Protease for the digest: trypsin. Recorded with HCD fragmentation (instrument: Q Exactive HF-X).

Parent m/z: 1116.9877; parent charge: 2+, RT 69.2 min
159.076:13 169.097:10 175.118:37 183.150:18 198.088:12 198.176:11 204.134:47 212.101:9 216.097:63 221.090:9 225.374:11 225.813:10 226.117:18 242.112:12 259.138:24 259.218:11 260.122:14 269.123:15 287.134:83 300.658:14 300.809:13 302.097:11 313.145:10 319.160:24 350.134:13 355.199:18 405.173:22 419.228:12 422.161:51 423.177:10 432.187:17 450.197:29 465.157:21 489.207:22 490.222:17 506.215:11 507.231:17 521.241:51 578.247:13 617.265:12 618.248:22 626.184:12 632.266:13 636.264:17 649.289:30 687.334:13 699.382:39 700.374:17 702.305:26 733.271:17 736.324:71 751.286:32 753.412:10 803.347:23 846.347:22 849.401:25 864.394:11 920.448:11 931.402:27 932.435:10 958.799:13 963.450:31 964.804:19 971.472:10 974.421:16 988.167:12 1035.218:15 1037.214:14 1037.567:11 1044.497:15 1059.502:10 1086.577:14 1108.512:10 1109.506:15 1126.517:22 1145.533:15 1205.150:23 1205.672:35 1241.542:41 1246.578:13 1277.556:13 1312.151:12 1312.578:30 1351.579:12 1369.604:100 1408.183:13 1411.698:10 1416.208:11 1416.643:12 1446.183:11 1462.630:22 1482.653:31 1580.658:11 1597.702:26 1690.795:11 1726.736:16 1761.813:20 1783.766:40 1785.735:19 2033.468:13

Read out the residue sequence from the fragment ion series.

Precursor at m/z 1116.9877 and 2+, hence neutral mass 2231.961 Da.

y ladder, starting at 19.018 for water plus a proton, read from the C-terminus:
y2 204.134: +185.116 = perhaps G + K (order unknown)
y3 319.160: +115.026 = D
y5 521.241: +202.081 = perhaps A + M, or C + V, or T + T (order unknown)
y6 649.289: +128.048 = Q
y7 736.324: +87.035 = S
y8 849.401: +113.077 = L/I
y9 963.450: +114.049 = N
y10 1126.517: +163.067 = Y
y11 1241.542: +115.025 = D
y12 1312.578: +71.036 = A
y13 1369.604: +57.026 = G
y15 1597.702: +228.098 = perhaps D + L/I, or E + V, or M + P, or N + N (order unknown)
y16 1726.736: +129.034 = E
y17 1783.766: +57.030 = G
Whole peptide (MH+) minus the last y ion: 449.20 = residues left unassigned

b ladder (N-terminus first), start = proton (1.007):
b2 159.076: +158.069 = perhaps A + S, or G + T (order unknown)
b3 216.097: +57.021 = G
b4 287.134: +71.037 = A
b5 450.197: +163.063 = Y
b 636.264: +186.067 = perhaps W, or A + D, or E + G (order unknown)
b 751.286: +115.022 = D

Joining the ladders at b 751.286 and y 1369.604: 113.09 = L/I

From these steps alone: {158.069}GAYGEDLGADYNLSQ{202.081}D{185.116}. I and L are not distinguished.

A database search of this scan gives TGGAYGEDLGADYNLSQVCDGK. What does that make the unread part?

158.069 Da is TG, whose residues add up to 158.069.
202.081 Da is VC, whose residues add up to 202.078.
185.116 Da is GK, whose residues add up to 185.116.
The peptide's calculated mass is 2231.964 Da.

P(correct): 0.99
Annotated peaks:
- 159.08: b2
- 198.09: b3-H2O
- 204.13: y2
- 216.10: b3
- 221.09: int. YG
- 259.14: a4
- 269.12: b4-H2O
- 287.13: b4
- 302.10: int. GED
- 319.16: y3
- 350.13: int. YGE
- 432.19: b5-H2O
- 450.20: b5
- 465.16: int. YGED
- 489.21: b6-H2O
- 521.24: y5
- 618.25: b7-H2O
- 632.27: y6-NH3
- 636.26: b7
- 649.29: y6
- 733.27: b8-H2O
- 736.32: y7
- 751.29: b8
- 846.35: b9-H2O
- 849.40: y8
- 963.45: y9
- 974.42: b11-H2O
- 1108.51: y10-H2O
- 1126.52: y10
- 1241.54: y11
- 1312.58: y12
- 1351.58: y13-H2O
- 1369.60: y13
- 1597.70: y15
- 1726.74: y16
- 1783.77: y17